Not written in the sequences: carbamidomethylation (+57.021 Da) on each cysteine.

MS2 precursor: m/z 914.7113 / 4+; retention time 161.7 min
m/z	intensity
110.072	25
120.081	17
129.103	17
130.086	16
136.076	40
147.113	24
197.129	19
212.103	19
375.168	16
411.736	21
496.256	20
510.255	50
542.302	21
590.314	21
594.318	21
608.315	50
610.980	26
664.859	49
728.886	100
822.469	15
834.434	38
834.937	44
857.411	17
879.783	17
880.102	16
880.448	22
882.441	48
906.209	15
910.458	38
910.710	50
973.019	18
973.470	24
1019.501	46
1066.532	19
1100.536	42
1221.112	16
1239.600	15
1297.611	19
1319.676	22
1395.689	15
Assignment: LRSANPQDHPVIQPNYLSTETDIEDFRLCVK 0.90
Modified residues: only the fixed ones; Theoretical neutral mass: 3654.8100 Da; Precursor mass error: +1.7 ppm; Backbone bonds with an ion: 13 of 30; Protein match: Choline dehydrogenase, mitochondrial (CHDH, Q8NE62); Protein's organism: Homo sapiens; Measured neutral mass: 3654.816 Da
Explained peaks: 147.113 (y1), 822.469 (y6), 411.736 (y6²⁺), 1066.532 (y8), 590.314 (y9²⁺), 1395.689 (y11), 1100.536 (y18²⁺), 1221.112 (y20²⁺), 879.783 (y22³⁺), 542.302 (b5), 882.441 (b8), 1019.501 (b9), 510.255 (b9²⁺), 608.315 (b11²⁺), 664.859 (b12²⁺), 728.886 (b13²⁺), 834.434 (b15²⁺), 610.980 (b16³⁺), 129.103 (y1-H2O), 130.086 (y1-NH3), 910.458 (precursor-NH3⁴⁺), 197.129 (internal-PV), 212.103 (internal-NP), 375.168 (internal-PNY), 110.072 (immonium H), 120.081 (immonium F), 136.076 (immonium Y), 834.937 (b15²⁺ iso1), 910.710 (precursor-NH3⁴⁺ iso1)

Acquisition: The material is from Homo sapiens. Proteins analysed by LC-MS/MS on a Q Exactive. Sample details: method: Q Exactive, LC-MS/MS. Digestion: trypsin. Acquired with HCD fragmentation.